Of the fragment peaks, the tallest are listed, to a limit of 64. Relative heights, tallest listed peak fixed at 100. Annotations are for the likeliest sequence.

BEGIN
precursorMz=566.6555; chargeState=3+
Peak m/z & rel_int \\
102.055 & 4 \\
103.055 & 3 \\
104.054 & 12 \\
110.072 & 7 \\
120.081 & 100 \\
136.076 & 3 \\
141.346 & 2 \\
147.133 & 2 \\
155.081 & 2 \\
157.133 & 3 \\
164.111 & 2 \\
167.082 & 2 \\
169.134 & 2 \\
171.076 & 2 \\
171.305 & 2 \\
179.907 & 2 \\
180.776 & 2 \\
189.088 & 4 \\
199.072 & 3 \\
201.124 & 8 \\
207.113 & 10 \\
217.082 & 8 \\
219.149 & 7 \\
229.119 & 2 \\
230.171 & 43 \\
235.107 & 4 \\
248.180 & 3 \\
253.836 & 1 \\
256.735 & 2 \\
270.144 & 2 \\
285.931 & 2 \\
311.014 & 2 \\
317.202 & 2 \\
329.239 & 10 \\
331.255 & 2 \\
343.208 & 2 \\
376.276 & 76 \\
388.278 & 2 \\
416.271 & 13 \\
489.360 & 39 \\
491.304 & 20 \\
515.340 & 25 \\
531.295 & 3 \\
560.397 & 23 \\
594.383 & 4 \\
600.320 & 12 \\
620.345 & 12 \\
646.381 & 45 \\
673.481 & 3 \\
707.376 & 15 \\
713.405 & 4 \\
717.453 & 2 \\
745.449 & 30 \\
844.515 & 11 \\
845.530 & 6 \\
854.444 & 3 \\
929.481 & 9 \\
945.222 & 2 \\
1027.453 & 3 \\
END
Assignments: imm(E) at 102.055, imm(M) at 104.054, imm(F) at 120.081, int(SE-CO) at 189.088, int(SE-H2O) at 199.072, int(FS-CO) at 207.113, int(SE) at 217.082, intact tag at 230.171, int(FS) at 235.107, b1 at 317.202, y1 at 376.276, a2 at 388.278, b2 at 416.271, y2 at 491.304, b3 at 515.340, y3 at 620.345, b4 at 646.381, y4 at 707.376, a5 at 717.453, b5 at 745.449, b6 at 844.515, b6 isotope at 845.530, y5 at 854.444
Best match: (+229.16)-SVVMVVFSEDK(+229.16) (0.99)
Formula: C71[13C]8H130N14[15N]2O22S | Calculated monoisotopic mass: 1696.9475 Da | Mass error: -1.7 ppm | Cleavages seen: 10 of 10 | Organism: Homo sapiens | Stretches of unproven order: none

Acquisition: Sample organism: Homo sapiens. Sample details: strain: MCF-7; material: cells; mixed conditions: estrogen; estrogen plus rapamycin. Analysis was carried out on Q Exactive.